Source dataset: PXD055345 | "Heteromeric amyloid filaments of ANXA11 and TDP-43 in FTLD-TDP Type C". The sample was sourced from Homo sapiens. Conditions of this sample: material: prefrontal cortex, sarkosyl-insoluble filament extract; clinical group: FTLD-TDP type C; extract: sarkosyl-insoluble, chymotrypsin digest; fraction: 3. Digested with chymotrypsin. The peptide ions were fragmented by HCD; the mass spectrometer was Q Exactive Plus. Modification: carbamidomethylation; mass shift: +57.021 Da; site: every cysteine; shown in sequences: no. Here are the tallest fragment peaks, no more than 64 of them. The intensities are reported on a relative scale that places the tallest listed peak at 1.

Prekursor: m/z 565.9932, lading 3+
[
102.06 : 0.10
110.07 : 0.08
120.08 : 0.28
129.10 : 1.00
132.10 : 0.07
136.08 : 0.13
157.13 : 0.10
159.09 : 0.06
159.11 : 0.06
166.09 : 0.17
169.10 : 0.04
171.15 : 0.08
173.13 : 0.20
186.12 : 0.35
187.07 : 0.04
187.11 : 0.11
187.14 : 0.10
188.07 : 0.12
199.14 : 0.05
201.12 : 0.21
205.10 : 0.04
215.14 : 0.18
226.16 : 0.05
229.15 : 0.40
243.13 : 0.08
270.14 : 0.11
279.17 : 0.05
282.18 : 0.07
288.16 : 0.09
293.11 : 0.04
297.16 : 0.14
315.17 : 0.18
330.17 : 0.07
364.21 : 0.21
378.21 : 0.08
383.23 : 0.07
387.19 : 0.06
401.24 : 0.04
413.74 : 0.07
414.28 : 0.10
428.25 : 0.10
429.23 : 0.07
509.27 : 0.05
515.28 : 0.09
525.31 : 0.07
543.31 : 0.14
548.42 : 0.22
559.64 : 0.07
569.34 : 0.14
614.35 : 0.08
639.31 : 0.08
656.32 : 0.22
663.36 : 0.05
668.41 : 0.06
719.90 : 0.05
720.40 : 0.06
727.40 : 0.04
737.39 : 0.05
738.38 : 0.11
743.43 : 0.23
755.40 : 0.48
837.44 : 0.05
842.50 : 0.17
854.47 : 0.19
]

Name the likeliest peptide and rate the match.
GEKLGGNVVVSLEGKPL
Assignment confidence: 99%

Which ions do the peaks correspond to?
132.10 y1 | 229.15 y2 | 543.31 y5 | 743.43 y7 | 842.50 y8 | 187.07 b2 | 315.17 b3 | 428.25 b4 | 755.40 b8 | 378.21 b8^2+ | 854.47 b9 | 525.31 y5-18 | 297.16 b3-18 | 639.31 b7-17 | 737.39 b8-18 | 738.38 b8-17 | 837.44 b9-17 | 330.17 internal SLE | 387.19 internal SLEG | 429.23 internal VSLE | 102.06 imm E